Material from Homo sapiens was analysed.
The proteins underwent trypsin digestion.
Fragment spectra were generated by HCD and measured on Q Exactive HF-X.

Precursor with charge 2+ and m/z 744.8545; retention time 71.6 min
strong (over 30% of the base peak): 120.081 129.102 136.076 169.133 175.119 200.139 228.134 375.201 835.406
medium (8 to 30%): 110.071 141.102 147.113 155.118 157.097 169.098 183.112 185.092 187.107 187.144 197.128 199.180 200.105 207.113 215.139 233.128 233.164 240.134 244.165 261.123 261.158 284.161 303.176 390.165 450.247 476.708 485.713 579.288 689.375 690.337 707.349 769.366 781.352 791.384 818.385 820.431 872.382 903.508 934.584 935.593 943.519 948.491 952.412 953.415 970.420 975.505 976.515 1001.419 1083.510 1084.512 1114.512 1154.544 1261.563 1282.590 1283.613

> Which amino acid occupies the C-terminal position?
K = lysine.

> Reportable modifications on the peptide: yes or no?
No modification to report.

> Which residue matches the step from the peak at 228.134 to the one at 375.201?
Gap of 147.067 observed, consistent with residue mass 147.068 for phenylalanine (F).

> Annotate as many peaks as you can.
immonium F 120.08 | y1-H2O 129.10 | y1 147.11 | a2 200.14 | b2 228.13 | b3 375.20 | y7 769.37 | y8 872.38 | y9 1001.42 | y10 1114.51 | y11 1261.56

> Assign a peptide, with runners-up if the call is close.
NIFIECTGTDFTK
Estimated confidence: confident, 99%

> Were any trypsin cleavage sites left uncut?
There are none.

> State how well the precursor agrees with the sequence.
The m/z should be 744.8556 in theory, so the error is -1.5 ppm.

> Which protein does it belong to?
Phenylalanine--tRNA ligase beta subunit (FARSB, Q9NSD9), residues 250 to 262.